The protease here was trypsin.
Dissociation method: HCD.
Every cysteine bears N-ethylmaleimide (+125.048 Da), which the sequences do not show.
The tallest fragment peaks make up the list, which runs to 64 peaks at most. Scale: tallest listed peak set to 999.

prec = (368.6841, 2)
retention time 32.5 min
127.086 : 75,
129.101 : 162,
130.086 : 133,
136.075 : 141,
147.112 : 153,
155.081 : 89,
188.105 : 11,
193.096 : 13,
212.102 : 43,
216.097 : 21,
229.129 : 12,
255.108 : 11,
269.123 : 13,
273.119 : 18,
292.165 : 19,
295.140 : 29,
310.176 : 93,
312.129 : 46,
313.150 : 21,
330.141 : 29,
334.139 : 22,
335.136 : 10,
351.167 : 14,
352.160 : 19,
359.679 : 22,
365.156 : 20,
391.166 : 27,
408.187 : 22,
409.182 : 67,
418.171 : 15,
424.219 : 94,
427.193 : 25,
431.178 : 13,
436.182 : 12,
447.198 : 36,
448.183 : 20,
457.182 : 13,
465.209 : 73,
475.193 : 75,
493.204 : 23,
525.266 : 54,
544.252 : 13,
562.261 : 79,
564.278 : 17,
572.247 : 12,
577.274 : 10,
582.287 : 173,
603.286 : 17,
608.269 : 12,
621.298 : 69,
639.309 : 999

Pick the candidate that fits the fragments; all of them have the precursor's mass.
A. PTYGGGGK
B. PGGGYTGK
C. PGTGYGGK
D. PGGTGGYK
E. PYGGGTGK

The peptide is PGGTGGYK (D).

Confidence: firm, 99%
Matched peaks:
147.112  y(1)
310.176  y(2)
424.219  y(4)
525.266  y(5)
582.287  y(6)
639.309  y(7)
155.081  b(2)
212.102  b(3)
313.150  b(4)
427.193  b(6)
129.101  y(1)-18
130.086  y(1)-17
292.165  y(2)-18
564.278  y(6)-18
621.298  y(7)-18
295.140  b(4)-18
352.160  b(5)-18
409.182  b(6)-18
572.247  b(7)-18
127.086  a(2)
359.679  precursor-18(2+)
216.097  int. GGT
273.119  int. GGTG
136.075  immonium Y